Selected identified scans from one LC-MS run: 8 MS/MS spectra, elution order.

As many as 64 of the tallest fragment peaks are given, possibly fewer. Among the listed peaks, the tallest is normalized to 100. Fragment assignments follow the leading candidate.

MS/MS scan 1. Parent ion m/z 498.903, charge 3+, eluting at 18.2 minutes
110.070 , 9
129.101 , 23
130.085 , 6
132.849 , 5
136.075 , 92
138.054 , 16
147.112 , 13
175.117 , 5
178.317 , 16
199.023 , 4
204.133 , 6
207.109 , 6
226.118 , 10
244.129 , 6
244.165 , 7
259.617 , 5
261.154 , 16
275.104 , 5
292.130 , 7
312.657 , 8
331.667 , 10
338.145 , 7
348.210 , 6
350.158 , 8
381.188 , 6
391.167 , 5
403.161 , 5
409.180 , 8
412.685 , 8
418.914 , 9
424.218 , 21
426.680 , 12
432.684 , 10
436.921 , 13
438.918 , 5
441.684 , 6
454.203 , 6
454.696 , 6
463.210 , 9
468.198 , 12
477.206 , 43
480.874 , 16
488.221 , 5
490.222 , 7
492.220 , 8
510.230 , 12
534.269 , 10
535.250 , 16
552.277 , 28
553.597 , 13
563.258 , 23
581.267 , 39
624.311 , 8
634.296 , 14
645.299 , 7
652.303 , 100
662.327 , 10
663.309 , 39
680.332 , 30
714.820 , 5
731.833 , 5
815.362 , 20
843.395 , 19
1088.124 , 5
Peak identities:
- 652.303: b(7)
- 136.075: immonium Y
- 663.309: y(5)-NH3
- 581.267: b(6)
- 680.332: y(5)
- 552.277: y(4)
- 563.258: b(6)-H2O
- 129.101: y(1)-H2O
- 424.218: y(3)
- 815.362: b(8)
- 843.395: y(6)
- 535.250: y(4)-NH3
- 261.154: y(2)
- 634.296: b(7)-H2O
- 147.112: y(1)
- 510.230: b(5)
- 110.070: immonium H
- 463.210: b(9)-H2O²⁺
- 624.311: a(7)
- 492.220: b(5)-H2O
- 409.180: b(4)
- 338.145: b(3)
- 292.130: internal YQ
- 130.085: y(1)-NH3
- 381.188: a(4)
- 244.129: y(2)-NH3
- 391.167: b(4)-H2O
Peptide call: AEHATAAYQQYNK (0.99)
Molecular formula: C65H95N19O22

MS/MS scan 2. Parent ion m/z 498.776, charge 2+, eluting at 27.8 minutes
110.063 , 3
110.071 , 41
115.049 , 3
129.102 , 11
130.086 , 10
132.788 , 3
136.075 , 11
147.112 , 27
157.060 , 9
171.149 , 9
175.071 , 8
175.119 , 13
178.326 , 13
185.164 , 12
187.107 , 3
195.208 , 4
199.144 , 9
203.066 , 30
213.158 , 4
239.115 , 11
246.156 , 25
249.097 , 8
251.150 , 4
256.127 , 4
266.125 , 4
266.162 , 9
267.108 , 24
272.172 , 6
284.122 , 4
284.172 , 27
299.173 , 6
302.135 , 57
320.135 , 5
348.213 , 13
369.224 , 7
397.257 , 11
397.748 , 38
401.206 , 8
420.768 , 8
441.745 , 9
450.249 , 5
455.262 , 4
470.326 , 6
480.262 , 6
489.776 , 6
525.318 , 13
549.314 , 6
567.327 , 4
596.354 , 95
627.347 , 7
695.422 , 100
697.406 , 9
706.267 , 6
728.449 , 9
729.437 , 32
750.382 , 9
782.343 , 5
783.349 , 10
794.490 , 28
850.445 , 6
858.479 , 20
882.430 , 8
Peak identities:
- 695.422: y(6)
- 596.354: y(5)
- 302.135: b(3)
- 110.071: immonium H
- 397.748: y(7)²⁺
- 203.066: b(2)
- 794.490: y(7)
- 284.172: y(2)
- 147.112: y(1)
- 525.318: y(4)
- 348.213: y(6)²⁺
- 397.257: y(3)
- 129.102: y(1)-H2O
- 130.086: y(1)-NH3
- 171.149: internal VV-CO
- 199.144: internal VV
- 266.162: y(2)-H2O
- 175.071: a(2)
- 401.206: b(4)
- 850.445: b(8)
- 299.173: internal VAQ
- 489.776: prec-H2O²⁺
- 450.249: internal AQIH
- 251.150: internal IH
- 455.262: y(8)²⁺
- 284.122: b(3)-H2O
Peptide call: SDVVAQIHK (0.99)
Molecular formula: C43H73N13O14

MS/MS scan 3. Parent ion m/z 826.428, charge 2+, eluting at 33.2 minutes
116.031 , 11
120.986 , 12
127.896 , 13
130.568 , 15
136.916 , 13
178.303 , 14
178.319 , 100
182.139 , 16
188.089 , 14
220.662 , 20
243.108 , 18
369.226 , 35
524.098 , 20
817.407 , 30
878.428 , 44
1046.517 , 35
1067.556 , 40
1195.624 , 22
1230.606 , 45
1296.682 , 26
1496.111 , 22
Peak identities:
- 1067.556: y(12)
- 369.226: y(3)
- 1296.682: y(15)
- 1195.624: y(14)
- 243.108: b(2)
Peptide call: QNLTGAGGTGAAGQVPPR (0.90)
Molecular formula: C68H114N24O24

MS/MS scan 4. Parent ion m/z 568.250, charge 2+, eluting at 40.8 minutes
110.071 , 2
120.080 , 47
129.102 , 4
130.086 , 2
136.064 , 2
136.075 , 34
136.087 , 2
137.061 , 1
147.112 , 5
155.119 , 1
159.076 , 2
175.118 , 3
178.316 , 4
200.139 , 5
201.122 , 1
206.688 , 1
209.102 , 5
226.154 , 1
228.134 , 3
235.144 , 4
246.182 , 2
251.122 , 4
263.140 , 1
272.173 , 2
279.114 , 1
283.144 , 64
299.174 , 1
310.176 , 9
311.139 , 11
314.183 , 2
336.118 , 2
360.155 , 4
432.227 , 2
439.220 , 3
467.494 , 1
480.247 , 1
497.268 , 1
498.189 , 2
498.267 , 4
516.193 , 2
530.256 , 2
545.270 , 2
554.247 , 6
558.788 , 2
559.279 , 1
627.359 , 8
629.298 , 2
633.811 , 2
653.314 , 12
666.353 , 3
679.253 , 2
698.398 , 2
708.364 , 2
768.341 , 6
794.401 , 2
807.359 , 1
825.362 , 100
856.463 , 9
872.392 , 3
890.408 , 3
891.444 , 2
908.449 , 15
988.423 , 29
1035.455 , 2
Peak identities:
- 825.362: y(7)
- 283.144: a(2)
- 120.080: immonium F
- 136.075: immonium Y
- 988.423: y(8)
- 653.314: y(5)
- 311.139: b(2)
- 310.176: y(2)
- 768.341: y(6)
- 554.247: y(4)
- 147.112: y(1)
- 129.102: y(1)-H2O
- 439.220: y(3)
- 130.086: y(1)-NH3
- 336.118: internal YGD
- 807.359: y(7)-H2O
Peptide call: FYGDVDEYK (0.99)
Molecular formula: C53H70N10O18

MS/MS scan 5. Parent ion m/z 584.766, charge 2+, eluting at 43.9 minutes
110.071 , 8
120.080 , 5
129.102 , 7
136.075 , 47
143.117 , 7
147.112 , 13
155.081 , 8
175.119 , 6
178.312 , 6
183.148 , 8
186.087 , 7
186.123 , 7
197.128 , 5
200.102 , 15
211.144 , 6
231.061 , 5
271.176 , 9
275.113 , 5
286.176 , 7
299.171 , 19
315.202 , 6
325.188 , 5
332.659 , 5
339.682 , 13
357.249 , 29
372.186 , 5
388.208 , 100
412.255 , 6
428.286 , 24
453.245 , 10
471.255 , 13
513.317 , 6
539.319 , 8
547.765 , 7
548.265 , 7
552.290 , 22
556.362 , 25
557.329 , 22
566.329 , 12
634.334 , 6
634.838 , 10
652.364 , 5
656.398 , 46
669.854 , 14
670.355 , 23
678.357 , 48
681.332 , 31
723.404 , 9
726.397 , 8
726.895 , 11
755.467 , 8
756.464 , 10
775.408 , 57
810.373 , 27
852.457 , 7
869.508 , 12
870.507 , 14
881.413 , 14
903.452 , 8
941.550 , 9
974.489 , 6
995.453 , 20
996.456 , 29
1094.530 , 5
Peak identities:
- 388.208: y(7)²⁺
- 775.408: y(7)
- 678.357: y(6)
- 136.075: immonium Y
- 339.682: y(6)²⁺
- 175.119: y(1)
- 120.080: immonium F
- 231.061: b(2)
Peptide call: DDYPPTSAFR (0.90)
Molecular formula: C52H73N13O18

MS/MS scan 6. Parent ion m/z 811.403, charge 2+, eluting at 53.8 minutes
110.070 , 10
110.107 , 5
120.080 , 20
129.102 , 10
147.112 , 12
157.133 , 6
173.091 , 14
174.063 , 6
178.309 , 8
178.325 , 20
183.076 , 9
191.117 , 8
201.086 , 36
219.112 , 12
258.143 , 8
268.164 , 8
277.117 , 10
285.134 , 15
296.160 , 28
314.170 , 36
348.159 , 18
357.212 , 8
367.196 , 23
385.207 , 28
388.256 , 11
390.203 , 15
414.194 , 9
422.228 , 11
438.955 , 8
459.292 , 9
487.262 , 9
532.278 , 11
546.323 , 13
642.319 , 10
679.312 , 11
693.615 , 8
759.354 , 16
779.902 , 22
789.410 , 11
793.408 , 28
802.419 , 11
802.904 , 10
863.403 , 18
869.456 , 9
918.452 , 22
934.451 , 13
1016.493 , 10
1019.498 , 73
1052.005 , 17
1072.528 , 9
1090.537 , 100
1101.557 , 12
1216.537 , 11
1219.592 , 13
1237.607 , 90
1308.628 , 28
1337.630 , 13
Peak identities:
- 1090.537: y(10)
- 1237.607: y(11)
- 1019.498: y(9)
- 314.170: b(3)
- 201.086: b(2)
- 385.207: b(4)
- 296.160: b(3)-H2O
- 1308.628: y(12)
- 367.196: b(4)-H2O
- 918.452: y(8)
- 120.080: immonium F
- 173.091: a(2)
- 1219.592: y(11)-H2O
- 546.323: y(5)
- 219.112: internal AF
- 147.112: y(1)
- 789.410: y(7)
- 532.278: b(5)
- 388.256: y(3)
- 1216.537: b(12)-H2O
- 802.904: prec-NH3²⁺
- 129.102: y(1)-H2O
- 1072.528: y(10)-H2O
- 459.292: y(4)
- 183.076: b(2)-H2O
- 258.143: y(2)-NH3
- 357.212: a(4)
- 191.117: internal AF-CO
Peptide call: EALAFATENESAIQK (0.99)
Molecular formula: C70H112N18O26

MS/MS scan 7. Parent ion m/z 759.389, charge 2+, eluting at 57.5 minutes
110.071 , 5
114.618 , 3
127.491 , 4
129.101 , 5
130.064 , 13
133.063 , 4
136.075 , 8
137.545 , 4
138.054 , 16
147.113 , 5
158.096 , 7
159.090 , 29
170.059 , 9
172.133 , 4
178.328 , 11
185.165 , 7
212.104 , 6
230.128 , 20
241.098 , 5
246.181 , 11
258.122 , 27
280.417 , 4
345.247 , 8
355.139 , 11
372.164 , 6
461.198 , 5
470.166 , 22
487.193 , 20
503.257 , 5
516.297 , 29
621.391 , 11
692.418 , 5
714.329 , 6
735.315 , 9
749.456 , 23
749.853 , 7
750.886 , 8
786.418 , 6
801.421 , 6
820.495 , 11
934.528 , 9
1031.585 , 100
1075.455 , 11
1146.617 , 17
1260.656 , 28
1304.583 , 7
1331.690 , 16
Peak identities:
- 1031.585: y(10)
- 516.297: y(10)²⁺
- 159.090: immonium W
- 1260.656: y(12)
- 258.122: b(2)
- 749.456: y(7)
- 470.166: b(4)-NH3
- 230.128: a(2)
- 487.193: b(4)
- 1146.617: y(11)
- 1331.690: y(13)
- 355.139: b(3)-NH3
- 621.391: y(5)
- 820.495: y(8)
- 246.181: y(2)
- 934.528: y(9)
- 345.247: y(3)
- 136.075: immonium Y
- 750.886: prec-NH3²⁺
- 212.104: internal PN
- 372.164: b(3)
- 147.113: y(1)
- 129.101: y(1)-H2O
Peptide call: WANDPNAGALYVVK (0.99)
Molecular formula: C70H104N18O20

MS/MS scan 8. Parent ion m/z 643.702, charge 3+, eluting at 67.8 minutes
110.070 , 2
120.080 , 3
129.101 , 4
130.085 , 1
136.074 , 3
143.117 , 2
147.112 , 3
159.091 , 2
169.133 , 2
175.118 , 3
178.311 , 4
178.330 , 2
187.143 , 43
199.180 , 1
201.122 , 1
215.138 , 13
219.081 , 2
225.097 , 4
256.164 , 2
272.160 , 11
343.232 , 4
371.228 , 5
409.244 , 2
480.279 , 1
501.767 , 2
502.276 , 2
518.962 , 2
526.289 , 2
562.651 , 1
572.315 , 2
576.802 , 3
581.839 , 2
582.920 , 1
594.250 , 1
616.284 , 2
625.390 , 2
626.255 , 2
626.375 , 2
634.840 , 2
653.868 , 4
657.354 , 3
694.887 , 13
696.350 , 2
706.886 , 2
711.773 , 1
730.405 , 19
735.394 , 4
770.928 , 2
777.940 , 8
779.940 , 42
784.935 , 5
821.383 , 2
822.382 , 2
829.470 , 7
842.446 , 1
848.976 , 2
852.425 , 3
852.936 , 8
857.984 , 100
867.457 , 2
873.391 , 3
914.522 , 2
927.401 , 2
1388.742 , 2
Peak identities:
- 857.984: y(15)²⁺
- 187.143: a(2)
- 779.940: y(13)²⁺
- 730.405: y(12)²⁺
- 215.138: b(2)
- 694.887: y(11)²⁺
- 272.160: b(3)
- 829.470: y(14)²⁺
- 371.228: b(4)
- 343.232: a(4)
- 129.101: y(1)-H2O
- 136.074: immonium Y
- 147.112: y(1)
- 914.522: y(16)²⁺
- 256.164: internal GVV
- 110.070: immonium H
- 581.839: y(9)²⁺
- 848.976: y(15)-H2O²⁺
- 409.244: y(3)
- 770.928: y(13)-H2O²⁺
- 130.085: y(1)-NH3
- 480.279: y(4)
Peptide call: TLGVVAPELRHYIAYVK (0.99)
Molecular formula: C91H145N23O23

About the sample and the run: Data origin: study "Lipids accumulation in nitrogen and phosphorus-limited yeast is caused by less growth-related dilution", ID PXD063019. The study covers Yarrowia lipolytica and Rhodotorula toruloides. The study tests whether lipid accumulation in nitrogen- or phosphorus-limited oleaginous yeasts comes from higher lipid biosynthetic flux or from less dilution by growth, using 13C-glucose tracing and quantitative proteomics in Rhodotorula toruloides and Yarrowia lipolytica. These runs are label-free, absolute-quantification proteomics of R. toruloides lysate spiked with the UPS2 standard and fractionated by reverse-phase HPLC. Conditions of this sample: strain: IFO0880; material: cells; method: label-free data-dependent acquisition, Orbitrap Fusion Lumos. Proteolysis was carried out with trypsin. The fragmentation method was HCD.